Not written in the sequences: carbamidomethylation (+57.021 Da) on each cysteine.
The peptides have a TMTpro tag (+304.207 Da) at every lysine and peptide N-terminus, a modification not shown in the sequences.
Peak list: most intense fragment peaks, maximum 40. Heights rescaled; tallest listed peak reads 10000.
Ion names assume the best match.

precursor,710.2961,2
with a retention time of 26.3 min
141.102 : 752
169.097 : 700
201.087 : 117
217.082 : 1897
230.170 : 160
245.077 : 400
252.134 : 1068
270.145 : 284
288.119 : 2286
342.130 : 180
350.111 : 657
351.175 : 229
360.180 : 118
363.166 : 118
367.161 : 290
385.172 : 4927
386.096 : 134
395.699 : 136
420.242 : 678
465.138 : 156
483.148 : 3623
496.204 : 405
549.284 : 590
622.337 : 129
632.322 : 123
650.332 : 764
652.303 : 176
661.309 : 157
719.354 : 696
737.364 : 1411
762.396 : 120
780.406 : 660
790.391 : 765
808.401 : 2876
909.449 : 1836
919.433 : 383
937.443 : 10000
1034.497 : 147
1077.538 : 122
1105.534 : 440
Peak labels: 386.096 y3, 483.148 y4, 420.242 b1, 549.284 b2, 650.332 b3, 737.364 b4, 808.401 b5, 937.443 b6, 1034.497 b7, 1105.534 b8, 217.082 y2-H3PO4, 288.119 y3-H3PO4, 385.172 y4-H3PO4, 465.138 y4-H2O, 632.322 b3-H2O, 719.354 b4-H2O, 790.391 b5-H2O, 919.433 b6-H2O, 622.337 a3, 780.406 a5, 909.449 a6, 1077.538 a8, 661.309 precursor-H3PO4++, 141.102 internal PA-CO, 169.097 internal PA, 201.087 internal AE, 350.111 internal PAT(ph)
Proposed peptides:
1. DETSAEPAT(ph)D - 0.99
Modifications: phosphorylation on T9; Formula: C48[13C]7H88N11[15N]2O28P; Precursor error: +0.1 ppm; Matched intensity: 91%; Observed mass: 1418.578 Da; Residues the ladder does not order: T9-D10

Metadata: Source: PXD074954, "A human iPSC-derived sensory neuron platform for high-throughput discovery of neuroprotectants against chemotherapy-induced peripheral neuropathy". Species sampled: Homo sapiens. Digestion enzyme: trypsin. For these measurements the instrument was Orbitrap Ascend and fragmentation was done by HCD.